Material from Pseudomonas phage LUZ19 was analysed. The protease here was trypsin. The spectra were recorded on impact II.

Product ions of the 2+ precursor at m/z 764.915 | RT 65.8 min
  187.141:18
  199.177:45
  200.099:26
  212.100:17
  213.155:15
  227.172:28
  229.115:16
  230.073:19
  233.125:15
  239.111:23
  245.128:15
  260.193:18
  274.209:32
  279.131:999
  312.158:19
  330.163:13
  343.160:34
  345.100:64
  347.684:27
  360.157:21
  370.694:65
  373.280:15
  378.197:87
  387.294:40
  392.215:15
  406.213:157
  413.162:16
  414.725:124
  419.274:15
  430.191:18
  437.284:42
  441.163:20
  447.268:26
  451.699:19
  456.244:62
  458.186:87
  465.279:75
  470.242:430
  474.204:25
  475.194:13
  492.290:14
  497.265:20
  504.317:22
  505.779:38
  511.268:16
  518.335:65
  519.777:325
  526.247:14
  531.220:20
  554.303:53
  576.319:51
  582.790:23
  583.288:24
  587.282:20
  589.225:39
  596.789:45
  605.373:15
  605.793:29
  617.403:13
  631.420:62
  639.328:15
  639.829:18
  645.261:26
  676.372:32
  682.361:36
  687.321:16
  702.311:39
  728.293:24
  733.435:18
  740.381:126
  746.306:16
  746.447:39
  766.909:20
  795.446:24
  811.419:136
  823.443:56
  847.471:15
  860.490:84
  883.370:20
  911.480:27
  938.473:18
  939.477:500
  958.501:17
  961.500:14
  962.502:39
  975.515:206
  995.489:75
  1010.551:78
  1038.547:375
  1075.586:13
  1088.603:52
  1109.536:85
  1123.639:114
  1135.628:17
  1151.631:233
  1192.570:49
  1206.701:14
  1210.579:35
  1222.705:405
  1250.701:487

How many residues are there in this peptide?
Length: 14 residues.

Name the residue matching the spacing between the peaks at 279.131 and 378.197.
A difference of 99.066 is observed; it matches valine (V), residue mass 99.068.

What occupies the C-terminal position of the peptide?
Tyrosine, written Y.

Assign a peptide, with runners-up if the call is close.
* RPGATAWAQVIVPY (confidence 99%)

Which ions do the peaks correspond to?
y2	279.13
b7++	370.69
y3	378.20
b8++	406.21
b9++	470.24
b10-NH3++	511.27
b10++	519.78
b6	554.30
b11++	576.32
b7	740.38
b8	811.42
a9	911.48
b9	939.48
y8-NH3	958.50
a10	1010.55
b10	1038.55
a11	1123.64
b11	1151.63
a12	1222.71
b12	1250.70

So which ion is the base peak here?
For m/z 279.131, the assignment is y2: the last 2 residues (PY), charge 1+.

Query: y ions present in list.
y2 and y3.

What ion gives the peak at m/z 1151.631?
m/z 1151.631 is assigned as b11, that is, the first 11 residues (RPGATAWAQVI), charge 1+.